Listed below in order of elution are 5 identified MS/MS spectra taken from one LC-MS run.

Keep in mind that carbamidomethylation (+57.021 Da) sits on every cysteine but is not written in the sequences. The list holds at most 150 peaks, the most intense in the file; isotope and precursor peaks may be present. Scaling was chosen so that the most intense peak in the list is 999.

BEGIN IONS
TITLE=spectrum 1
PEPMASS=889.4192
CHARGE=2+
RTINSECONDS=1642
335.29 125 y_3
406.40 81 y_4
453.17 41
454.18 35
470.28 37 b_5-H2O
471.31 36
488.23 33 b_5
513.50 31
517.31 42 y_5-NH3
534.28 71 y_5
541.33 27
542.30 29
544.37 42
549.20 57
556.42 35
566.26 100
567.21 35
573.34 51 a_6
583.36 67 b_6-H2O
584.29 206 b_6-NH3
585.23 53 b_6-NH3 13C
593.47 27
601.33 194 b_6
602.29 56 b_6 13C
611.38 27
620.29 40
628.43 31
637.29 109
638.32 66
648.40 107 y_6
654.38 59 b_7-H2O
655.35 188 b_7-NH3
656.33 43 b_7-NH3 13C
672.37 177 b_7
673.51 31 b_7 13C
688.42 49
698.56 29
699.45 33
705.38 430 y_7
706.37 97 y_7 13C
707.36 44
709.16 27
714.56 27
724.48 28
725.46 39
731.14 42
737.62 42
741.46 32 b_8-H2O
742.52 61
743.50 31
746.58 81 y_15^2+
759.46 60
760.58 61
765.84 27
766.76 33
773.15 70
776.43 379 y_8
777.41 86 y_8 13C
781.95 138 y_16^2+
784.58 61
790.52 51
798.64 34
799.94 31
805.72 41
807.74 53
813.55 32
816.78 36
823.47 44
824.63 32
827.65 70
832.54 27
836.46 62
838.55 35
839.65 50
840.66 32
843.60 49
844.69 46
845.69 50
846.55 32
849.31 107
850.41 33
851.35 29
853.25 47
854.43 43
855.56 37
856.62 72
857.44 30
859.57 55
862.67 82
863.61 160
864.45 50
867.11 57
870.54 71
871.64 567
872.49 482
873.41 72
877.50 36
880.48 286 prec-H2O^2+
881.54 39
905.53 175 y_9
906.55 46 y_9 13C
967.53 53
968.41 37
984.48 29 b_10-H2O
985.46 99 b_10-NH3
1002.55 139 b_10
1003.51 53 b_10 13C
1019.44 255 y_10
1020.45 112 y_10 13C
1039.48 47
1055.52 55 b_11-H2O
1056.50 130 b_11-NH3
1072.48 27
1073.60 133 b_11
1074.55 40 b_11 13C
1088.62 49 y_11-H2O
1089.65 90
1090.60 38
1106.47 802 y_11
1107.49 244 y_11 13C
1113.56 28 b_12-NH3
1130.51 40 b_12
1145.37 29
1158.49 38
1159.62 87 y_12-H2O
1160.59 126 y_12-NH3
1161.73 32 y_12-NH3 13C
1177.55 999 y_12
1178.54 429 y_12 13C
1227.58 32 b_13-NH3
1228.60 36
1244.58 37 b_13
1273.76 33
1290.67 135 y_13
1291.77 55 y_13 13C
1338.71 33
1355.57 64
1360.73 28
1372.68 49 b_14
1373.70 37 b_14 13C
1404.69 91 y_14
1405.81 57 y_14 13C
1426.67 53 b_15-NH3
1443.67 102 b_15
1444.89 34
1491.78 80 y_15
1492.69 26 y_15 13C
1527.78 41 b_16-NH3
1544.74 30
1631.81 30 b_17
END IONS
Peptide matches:
#1 TNASNIASNEAGNQATSK, 0.99
Elemental formula: C69H116N24O31; Backbone bonds with an ion: 15 of 17

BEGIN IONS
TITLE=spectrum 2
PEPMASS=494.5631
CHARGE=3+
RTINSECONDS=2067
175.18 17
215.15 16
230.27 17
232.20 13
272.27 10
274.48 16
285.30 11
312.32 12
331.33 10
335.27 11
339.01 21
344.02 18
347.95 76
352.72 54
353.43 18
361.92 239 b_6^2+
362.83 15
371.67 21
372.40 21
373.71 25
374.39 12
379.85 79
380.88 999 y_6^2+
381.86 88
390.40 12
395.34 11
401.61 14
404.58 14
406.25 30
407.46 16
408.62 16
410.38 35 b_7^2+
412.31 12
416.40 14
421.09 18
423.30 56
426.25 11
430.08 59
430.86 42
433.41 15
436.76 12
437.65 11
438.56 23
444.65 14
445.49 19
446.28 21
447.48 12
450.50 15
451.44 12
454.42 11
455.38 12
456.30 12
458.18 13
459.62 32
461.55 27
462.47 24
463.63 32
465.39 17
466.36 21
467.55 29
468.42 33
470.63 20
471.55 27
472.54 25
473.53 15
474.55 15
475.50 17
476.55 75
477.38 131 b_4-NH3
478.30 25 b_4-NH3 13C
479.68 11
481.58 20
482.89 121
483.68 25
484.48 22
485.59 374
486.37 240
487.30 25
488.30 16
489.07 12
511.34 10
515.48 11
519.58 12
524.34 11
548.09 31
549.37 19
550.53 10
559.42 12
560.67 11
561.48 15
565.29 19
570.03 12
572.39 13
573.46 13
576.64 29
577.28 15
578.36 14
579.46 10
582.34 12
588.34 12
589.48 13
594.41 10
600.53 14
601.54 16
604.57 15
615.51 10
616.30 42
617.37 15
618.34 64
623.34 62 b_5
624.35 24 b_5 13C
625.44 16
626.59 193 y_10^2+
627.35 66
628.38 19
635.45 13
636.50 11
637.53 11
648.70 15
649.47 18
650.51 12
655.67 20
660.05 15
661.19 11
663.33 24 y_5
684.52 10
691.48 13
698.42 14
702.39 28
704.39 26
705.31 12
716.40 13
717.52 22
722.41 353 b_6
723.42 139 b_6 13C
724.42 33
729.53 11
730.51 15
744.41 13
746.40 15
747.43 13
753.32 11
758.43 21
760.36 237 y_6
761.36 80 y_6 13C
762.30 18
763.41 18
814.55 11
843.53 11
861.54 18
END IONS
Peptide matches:
#1 TKYTEVPDDEER, 0.99
Elemental formula: C62H96N16O26; Backbone bonds with an ion: 4 of 11

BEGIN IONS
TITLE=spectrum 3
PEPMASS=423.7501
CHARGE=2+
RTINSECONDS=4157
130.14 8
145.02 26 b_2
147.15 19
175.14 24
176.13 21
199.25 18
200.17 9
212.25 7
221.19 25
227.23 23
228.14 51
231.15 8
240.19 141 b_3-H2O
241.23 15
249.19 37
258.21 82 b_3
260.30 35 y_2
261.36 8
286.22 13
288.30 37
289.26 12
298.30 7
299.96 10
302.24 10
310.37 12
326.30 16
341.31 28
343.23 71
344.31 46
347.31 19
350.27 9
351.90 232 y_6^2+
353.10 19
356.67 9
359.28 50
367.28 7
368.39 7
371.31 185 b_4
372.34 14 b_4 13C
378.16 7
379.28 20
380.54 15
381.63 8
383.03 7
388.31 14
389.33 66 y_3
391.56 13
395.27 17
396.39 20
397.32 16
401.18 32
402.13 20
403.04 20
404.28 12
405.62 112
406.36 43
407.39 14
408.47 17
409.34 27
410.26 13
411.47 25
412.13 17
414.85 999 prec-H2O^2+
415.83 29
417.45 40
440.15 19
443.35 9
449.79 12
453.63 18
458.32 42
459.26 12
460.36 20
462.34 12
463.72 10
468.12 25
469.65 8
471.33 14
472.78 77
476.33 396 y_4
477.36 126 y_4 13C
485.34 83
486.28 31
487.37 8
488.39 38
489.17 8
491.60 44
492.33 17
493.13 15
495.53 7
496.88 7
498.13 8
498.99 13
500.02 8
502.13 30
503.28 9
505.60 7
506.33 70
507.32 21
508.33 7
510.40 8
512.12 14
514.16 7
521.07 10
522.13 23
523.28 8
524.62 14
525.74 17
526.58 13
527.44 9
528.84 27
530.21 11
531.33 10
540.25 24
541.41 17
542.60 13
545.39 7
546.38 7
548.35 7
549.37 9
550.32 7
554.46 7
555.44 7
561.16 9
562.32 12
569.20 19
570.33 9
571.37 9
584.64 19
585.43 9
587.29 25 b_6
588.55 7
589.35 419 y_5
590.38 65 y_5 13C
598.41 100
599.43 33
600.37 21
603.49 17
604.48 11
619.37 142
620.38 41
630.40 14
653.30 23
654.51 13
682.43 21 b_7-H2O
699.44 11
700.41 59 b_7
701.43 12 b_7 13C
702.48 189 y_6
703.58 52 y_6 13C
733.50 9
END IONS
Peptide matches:
#1 GSLLSELK, 0.99
Elemental formula: C37H67N9O13; Backbone bonds with an ion: 6 of 7

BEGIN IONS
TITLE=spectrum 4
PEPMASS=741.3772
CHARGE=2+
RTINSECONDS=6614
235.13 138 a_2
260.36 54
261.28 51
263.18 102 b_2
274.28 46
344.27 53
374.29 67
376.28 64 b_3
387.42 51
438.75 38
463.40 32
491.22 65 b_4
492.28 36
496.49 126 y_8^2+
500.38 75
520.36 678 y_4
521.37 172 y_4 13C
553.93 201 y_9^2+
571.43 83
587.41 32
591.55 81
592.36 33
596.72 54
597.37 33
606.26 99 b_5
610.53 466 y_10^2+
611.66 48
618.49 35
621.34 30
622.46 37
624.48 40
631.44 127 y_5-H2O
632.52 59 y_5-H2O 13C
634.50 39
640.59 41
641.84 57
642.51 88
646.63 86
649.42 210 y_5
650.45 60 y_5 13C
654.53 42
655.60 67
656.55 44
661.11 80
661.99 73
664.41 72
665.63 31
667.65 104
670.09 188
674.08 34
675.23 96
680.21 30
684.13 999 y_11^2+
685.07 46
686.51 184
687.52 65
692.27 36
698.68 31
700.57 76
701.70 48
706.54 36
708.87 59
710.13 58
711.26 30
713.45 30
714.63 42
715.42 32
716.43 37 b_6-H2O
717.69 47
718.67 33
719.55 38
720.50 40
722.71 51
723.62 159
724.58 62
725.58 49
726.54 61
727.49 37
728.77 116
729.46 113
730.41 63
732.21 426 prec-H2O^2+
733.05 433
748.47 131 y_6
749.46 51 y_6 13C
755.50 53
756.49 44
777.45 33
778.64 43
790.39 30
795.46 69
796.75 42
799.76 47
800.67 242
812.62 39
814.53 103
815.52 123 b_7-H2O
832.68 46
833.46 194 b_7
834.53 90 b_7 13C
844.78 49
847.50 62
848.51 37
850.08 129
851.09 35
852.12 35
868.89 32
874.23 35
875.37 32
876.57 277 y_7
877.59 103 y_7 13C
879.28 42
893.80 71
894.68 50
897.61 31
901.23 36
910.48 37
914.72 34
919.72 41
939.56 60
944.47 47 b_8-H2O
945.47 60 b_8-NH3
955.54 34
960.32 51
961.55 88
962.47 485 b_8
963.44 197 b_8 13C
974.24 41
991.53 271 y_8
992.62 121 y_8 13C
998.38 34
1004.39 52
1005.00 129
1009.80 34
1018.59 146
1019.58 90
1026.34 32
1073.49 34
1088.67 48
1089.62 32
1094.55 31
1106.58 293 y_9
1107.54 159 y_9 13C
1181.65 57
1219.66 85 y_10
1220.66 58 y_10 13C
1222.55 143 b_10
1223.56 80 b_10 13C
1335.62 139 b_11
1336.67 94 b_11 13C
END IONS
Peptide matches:
#1 DFLDDKVEPYLK, 0.99
Elemental formula: C69H104N14O22; Backbone bonds with an ion: 10 of 11

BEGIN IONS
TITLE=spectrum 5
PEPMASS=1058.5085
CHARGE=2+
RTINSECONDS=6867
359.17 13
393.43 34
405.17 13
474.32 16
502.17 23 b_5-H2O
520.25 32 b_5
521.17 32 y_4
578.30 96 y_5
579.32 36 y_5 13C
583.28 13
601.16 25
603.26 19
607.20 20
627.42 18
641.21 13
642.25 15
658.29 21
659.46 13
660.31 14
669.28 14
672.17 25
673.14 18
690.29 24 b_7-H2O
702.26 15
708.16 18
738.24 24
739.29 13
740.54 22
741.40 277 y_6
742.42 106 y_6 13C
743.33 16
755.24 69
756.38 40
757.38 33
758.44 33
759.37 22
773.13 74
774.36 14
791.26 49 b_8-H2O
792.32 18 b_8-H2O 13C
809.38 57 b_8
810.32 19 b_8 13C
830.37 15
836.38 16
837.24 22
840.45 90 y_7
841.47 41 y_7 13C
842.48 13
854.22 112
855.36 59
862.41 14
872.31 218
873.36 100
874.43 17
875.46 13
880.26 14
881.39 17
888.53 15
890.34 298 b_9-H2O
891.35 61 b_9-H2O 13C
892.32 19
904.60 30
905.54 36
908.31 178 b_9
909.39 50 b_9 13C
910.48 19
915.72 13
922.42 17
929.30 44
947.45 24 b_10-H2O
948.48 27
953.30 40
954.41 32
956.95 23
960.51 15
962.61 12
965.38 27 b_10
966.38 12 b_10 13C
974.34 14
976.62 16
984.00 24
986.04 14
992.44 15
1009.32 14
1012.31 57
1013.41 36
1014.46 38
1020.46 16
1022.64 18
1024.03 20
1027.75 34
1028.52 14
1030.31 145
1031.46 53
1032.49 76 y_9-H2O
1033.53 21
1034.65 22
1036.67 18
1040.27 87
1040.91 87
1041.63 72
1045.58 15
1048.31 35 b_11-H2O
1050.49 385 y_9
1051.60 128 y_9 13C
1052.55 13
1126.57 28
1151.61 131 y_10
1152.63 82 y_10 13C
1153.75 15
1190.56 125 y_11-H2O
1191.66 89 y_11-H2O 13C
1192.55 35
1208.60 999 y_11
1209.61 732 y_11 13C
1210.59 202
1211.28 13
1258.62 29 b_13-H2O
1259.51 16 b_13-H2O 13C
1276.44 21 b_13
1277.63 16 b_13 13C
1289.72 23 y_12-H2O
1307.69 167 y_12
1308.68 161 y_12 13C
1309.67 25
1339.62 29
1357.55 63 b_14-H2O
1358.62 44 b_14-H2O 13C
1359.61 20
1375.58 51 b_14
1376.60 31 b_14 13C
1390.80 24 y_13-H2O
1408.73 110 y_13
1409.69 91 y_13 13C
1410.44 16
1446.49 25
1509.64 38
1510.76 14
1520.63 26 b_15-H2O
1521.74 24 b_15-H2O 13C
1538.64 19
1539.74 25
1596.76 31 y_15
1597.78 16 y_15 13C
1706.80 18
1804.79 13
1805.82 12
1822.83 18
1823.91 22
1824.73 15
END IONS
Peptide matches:
#1 SSDDDSTTVGTPLVYGQVFK, 0.99
Elemental formula: C92H142N22O35; Backbone bonds with an ion: 10 of 19; Organism: Magallana gigas

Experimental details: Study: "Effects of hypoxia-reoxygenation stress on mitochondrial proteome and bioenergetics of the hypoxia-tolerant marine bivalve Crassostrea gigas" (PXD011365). Taxon: Magallana gigas. Gill mitochondria isolated; total proteins separated by 1D PAGE and in-gel trypsin digested (LTQ Orbitrap Classic), or phosphoproteins enriched with Pro-Q Diamond, short 1D PAGE cleanup, in-gel digestion, StageTips; C18 nanoLC, data-dependent CID MS/MS on LTQ Orbitrap Velos. Sample conditions: material: gill mitochondria; extract: phosphoprotein-enriched mitochondrial proteins. Digestion protease: trypsin. Peptide fragmentation: CID. Low-resolution MS/MS; allow 0.5 m/z on fragment masses.